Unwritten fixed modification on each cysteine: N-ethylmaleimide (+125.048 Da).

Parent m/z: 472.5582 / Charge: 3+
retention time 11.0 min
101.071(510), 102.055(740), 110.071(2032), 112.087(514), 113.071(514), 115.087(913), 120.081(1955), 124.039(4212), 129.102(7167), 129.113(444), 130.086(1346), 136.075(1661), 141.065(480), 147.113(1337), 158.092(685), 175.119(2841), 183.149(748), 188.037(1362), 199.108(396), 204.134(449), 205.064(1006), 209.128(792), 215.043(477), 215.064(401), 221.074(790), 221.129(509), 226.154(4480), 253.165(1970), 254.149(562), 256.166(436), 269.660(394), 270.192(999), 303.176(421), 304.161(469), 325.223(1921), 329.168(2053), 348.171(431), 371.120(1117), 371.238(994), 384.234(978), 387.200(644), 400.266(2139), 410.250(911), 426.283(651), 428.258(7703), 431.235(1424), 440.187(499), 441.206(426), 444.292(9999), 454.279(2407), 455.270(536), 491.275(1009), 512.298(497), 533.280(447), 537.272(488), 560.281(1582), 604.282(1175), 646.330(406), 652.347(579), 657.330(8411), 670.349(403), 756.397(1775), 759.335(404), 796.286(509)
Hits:
  GM(ox)DDPKVPEQQR (confidence 0.99)
PTMs: oxidation on M2
Formula: C57H94N18O22S
Precursor error: +1.2 ppm
Explained intensity: 28%
Backbone bonds with an ion: 8 of 11
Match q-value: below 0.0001
From protein: Carnitine O-acetyltransferase (Crat, Q704S8)
Taxon: Rattus norvegicus
Stretches of unproven order: G1-M2, P5-K6
Labelled peaks:
101.071(510) <imm(Q)>, 102.055(740) <imm(E)>, 110.071(2032) <unknown>, 112.087(514) <imm(R-NH3)>, 113.071(514) <unknown>, 115.087(913) <unknown>, 120.081(1955) <unknown>, 124.039(4212) <unknown>, 129.102(7167) <unknown>, 129.113(444) <imm(R)>, 130.086(1346) <unknown>, 136.075(1661) <unknown>, 141.065(480) <b2-CH4SO>, 147.113(1337) <unknown>, 158.092(685) <y1-NH3>, 175.119(2841) <y1>, 183.149(748) <unknown>, 188.037(1362) <unknown>, 199.108(396) <unknown>, 204.134(449) <unknown>, 205.064(1006) <b2>, 209.128(792) <unknown>, 215.043(477) <unknown>, 215.064(401) <unknown>, 221.074(790) <unknown>, 221.129(509) <unknown>, 226.154(4480) <unknown>, 253.165(1970) <unknown>, 254.149(562) <unknown>, 256.166(436) <unknown>, 269.660(394) <unknown>, 270.192(999) <unknown>, 303.176(421) <y2>, 304.161(469) <unknown>, 325.223(1921) <PKV internal>, 329.168(2053) <y5++>, 348.171(431) <unknown>, 371.120(1117) <b4-CH4SO>, 371.238(994) <unknown>, 384.234(978) <unknown>, 387.200(644) <unknown>, 400.266(2139) <unknown>, 410.250(911) <unknown>, 426.283(651) <unknown>, 428.258(7703) <unknown>, 431.235(1424) <y3>, 440.187(499) <unknown>, 441.206(426) <unknown>, 444.292(9999) <unknown>, 454.279(2407) <unknown>, 455.270(536) <unknown>, 491.275(1009) <y8++>, 512.298(497) <unknown>, 533.280(447) <unknown>, 537.272(488) <unknown>, 560.281(1582) <y4>, 604.282(1175) <unknown>, 646.330(406) <unknown>, 652.347(579) <unknown>, 657.330(8411) <y5>, 670.349(403) <unknown>, 756.397(1775) <y6>, 759.335(404) <b7>, 796.286(509) <unknown>

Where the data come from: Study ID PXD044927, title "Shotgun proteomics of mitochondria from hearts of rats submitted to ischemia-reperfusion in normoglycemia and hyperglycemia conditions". Species: Rattus norvegicus. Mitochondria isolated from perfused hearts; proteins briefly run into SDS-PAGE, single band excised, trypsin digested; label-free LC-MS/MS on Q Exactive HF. The sample: material: cardiac mitochondria; treatment: ex vivo ischemia-reperfusion; medium: hyperglycemic Krebs-Henseleit buffer. Digest: trypsin. Acquisition instrument: Q Exactive HF.